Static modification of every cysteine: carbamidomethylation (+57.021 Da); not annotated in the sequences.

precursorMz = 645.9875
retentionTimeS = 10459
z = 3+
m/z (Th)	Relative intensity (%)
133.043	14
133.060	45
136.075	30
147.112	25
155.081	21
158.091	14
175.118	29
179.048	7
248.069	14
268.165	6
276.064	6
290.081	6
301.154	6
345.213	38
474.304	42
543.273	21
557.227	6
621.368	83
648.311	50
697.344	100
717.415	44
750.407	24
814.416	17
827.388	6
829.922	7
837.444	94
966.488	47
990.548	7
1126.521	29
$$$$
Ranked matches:
1. VSNIEPGLCESEFSLVR (confidence 75%)
2. VSNLEPGLCESEFSLVR (confidence 25%)
I/L variants: identical fragment masses.
Observed mass: 1934.941 Da
Fragment annotation (best match): {"175.118": "y1", "474.304": "y4", "621.368": "y5", "750.407": "y6", "837.444": "y7", "966.488": "y8", "1126.521": "y9", "301.154": "b3", "543.273": "b5", "697.344": "b7", "158.091": "y1-NH3", "155.081": "int PG", "268.165": "int PGL", "290.081": "int CE", "133.043": "C(cam) immonium"}

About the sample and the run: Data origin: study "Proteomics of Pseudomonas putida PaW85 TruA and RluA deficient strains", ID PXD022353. Sample source (organism): Pseudomonas putida KT2440. Experimental condition: strain: PaW85 (KT2440 isogenic); material: whole cells; genotype: wild type; medium: M9 glucose + casamino acids; time: mid-log phase. The enzyme used for digestion was trypsin. Measurements were performed with LTQ Orbitrap XL as the instrument.